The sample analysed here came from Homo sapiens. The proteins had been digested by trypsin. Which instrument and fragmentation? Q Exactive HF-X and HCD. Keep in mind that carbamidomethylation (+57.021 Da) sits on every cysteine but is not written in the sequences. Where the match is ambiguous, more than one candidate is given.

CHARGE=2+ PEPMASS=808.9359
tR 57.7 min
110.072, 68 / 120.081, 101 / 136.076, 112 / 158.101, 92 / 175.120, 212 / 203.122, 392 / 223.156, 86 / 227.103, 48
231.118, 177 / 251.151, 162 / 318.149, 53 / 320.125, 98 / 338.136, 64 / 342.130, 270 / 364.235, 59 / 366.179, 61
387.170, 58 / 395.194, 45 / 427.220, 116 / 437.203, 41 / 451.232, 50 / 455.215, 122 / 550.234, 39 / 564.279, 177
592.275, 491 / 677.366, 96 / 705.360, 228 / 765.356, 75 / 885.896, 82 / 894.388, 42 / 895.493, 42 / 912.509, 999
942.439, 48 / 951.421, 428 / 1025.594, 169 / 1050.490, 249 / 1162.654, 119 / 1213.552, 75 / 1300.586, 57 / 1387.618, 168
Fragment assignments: 175.120 y1 +R | 912.509 y7 | 1025.594 y8 +I | 1162.654 y9 +H | 227.103 b2 +PE | 342.130 b3 +D | 455.215 b4 +I | 592.275 b5 +H | 705.360 b6 +I | 437.203 b4-H2O | 427.220 a4 | 564.279 a5 | 677.366 a6 | 223.156 internal IH-CO | 251.151 internal IH | 364.235 internal IHI | 366.179 internal DIH | 110.072 imm(H) | 136.076 imm(Y)
Proposed sequence: PEDIHIPQIYVHR
Probability: 0.99
Modified residues: none | Formula: C74H113N21O20 | Precursor mass error: +6.3 ppm | Bonds covered: 6 of 12 | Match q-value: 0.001 | Protein: Succinyl-CoA:3-ketoacid coenzyme A transferase 1, mitochondrial (OXCT1, P55809) | Position in protein: 256-268 | Observed mass: 1615.857 Da